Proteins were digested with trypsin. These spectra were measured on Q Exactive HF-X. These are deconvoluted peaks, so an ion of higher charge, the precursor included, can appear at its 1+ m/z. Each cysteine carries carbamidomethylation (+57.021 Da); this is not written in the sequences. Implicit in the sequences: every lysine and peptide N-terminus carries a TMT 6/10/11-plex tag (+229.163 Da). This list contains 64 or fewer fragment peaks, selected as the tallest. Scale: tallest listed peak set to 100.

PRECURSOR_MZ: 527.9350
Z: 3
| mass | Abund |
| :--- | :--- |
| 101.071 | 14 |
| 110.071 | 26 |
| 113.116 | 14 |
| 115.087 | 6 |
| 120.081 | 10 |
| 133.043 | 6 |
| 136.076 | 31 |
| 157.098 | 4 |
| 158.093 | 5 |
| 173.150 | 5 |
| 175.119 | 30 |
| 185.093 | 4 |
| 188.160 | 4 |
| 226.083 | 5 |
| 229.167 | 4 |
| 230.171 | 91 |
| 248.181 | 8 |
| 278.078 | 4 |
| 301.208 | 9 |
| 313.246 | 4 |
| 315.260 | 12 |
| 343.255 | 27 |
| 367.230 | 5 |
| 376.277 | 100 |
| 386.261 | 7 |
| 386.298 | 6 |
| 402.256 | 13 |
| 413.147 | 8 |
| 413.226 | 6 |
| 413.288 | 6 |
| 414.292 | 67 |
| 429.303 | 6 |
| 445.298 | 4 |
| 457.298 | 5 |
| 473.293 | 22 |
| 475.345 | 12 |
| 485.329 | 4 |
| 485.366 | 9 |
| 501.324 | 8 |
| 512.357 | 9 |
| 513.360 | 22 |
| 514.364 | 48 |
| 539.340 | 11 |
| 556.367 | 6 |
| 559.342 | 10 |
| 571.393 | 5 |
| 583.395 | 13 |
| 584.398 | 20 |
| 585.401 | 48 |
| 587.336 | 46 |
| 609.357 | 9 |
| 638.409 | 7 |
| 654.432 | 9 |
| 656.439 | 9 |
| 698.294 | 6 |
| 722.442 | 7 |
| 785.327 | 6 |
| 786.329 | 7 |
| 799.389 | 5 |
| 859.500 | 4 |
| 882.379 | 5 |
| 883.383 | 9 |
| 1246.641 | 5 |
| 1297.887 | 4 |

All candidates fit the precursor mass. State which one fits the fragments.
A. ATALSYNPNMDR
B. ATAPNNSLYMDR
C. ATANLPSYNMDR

(C)

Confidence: 99%
Peak assignments: 136.076 = imm(Y), 158.093 = y1-NH3, 175.119 = y1, 230.171 = intact tag, 301.208 = b1, 402.256 = b2, 445.298 = a3, 473.293 = b3, 559.342 = a4, 587.336 = b4, 698.294 = y5, 785.327 = y6, 882.379 = y7